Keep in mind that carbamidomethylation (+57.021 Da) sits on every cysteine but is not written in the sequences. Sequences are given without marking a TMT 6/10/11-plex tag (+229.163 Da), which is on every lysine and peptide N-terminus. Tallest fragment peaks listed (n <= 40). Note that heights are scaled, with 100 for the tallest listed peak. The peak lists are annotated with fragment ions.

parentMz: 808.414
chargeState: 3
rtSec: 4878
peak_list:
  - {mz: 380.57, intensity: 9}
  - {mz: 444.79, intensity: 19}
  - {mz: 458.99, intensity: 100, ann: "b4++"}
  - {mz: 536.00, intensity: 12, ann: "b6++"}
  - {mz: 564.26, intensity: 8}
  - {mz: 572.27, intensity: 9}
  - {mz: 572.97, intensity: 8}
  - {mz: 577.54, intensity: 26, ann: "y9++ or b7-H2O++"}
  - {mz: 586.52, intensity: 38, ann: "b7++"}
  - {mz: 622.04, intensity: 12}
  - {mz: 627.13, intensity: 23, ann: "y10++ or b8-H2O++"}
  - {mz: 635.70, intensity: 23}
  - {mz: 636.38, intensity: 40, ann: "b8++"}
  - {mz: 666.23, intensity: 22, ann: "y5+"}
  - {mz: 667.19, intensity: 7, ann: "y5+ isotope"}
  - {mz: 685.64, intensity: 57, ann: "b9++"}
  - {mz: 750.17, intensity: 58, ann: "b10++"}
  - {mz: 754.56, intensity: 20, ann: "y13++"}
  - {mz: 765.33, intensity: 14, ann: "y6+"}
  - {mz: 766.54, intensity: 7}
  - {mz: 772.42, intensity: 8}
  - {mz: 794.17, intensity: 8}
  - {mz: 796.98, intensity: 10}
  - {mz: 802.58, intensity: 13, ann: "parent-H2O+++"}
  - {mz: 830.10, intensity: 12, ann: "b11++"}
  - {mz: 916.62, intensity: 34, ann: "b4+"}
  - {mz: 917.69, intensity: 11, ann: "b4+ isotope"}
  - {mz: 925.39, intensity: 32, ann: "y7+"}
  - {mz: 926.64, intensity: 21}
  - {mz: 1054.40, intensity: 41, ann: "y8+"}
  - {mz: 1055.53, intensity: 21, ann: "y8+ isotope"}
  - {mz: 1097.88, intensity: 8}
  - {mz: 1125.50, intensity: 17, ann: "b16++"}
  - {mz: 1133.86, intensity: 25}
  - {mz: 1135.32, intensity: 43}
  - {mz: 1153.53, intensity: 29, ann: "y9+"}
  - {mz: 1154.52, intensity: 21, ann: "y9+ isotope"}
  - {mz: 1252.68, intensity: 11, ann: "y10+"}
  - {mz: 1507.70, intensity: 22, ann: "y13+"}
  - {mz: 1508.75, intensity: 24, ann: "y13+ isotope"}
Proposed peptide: SKLEPGTVVECVNCGCR (confidence 99%)
Modifications: only the fixed ones
Monoisotopic mass: 2422.2173 Da
Explained intensity: 76%
Bonds covered: 9 of 16
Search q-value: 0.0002
From protein: G10 protein (PAPYR_7700, A0ABQ8UCG4)
Neutral mass: 2422.220 Da
Residues the ladder does not order: S1-E4, P5-G6, N13-C16

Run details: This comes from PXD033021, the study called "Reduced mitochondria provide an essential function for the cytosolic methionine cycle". Source organism: Paratrimastix pyriformis. The study maps the subcellular proteome of the free-living anaerobic flagellate Paratrimastix pyriformis, which has reduced mitochondria, using LOPIT. Differential centrifugation fractions were TMT-labelled, pooled into one multiplex and split into high-pH reversed-phase fractions, to assign proteins to organelles including those of one-carbon folate metabolism. Recorded for this sample: material: cells; tmt channels: differential centrifugation subcellular fractions (LOPIT). The peptides come from proteins digested with trypsin. Acquired on Orbitrap Fusion with CID. Expect fragment mass errors of up to 0.5 m/z.